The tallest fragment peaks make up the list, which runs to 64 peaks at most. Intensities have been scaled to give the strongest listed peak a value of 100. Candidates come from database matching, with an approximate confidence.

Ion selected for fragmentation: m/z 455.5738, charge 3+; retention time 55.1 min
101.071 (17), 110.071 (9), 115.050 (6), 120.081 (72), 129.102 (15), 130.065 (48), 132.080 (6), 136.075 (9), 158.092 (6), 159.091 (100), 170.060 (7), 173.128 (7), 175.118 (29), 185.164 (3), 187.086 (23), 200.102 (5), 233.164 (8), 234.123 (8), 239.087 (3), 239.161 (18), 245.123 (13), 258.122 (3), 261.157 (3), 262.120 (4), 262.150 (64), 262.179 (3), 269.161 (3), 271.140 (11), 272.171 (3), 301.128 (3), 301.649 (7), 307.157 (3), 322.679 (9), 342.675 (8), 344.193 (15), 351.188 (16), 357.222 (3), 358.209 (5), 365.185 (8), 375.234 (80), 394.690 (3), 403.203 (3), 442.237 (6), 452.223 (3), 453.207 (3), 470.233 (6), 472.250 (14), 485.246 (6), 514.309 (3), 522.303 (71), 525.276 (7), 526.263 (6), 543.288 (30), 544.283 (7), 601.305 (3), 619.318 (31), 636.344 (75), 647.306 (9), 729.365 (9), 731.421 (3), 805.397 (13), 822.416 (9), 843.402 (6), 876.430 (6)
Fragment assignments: 175.118 -> y1 +R | 262.150 -> y2 +S | 375.234 -> y3 +L | 522.303 -> y4 +F | 636.344 -> y5 +N | 822.416 -> y6 +W | 344.193 -> b2 +TK(+114.04) | 472.250 -> b3 +Q | 543.288 -> b4 +A | 729.365 -> b5 +W | 365.185 -> b5++ | 843.402 -> b6 +N | 158.092 -> y1-NH3 | 245.123 -> y2-NH3 | 357.222 -> y3-H2O | 358.209 -> y3-NH3 | 619.318 -> y5-NH3 | 805.397 -> y6-NH3 | 403.203 -> y6-NH3++ | 876.430 -> y7-NH3 | 525.276 -> b4-H2O | 526.263 -> b4-NH3 | 200.102 -> int. QA | 233.164 -> int. FL-CO | 258.122 -> int. AW | 261.157 -> int. FL | 301.128 -> int. WN | 442.237 -> int. K(+114.04)QA | 101.071 -> immonium Q | 120.081 -> immonium F | 159.091 -> immonium W
Leading candidate: TK(+114.04)QAWNFLSR (0.99)
Molecular formula: C61H93N19O17 | Theoretical neutral mass: 1363.6997 Da | Mass error: -0.1 ppm | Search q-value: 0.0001 | Source protein: Activating signal cointegrator 1 complex subunit 3 (Ascc3, E9PZJ8) | Location: 2024-2033 | Protein's organism: Mus musculus | Precursor neutral mass: 1363.700 Da

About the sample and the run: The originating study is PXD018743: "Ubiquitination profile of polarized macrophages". Source organism: Mus musculus. Urea lysis, DTT reduction, iodoacetamide alkylation, trypsin digestion, C18 desalting, K-ε-GG antibody enrichment (PTMScan); nanoLC on 30 cm C18 column, Q Exactive Plus data-dependent top 10, positive mode. Cleaved with trypsin. Fragmentation was carried out by HCD.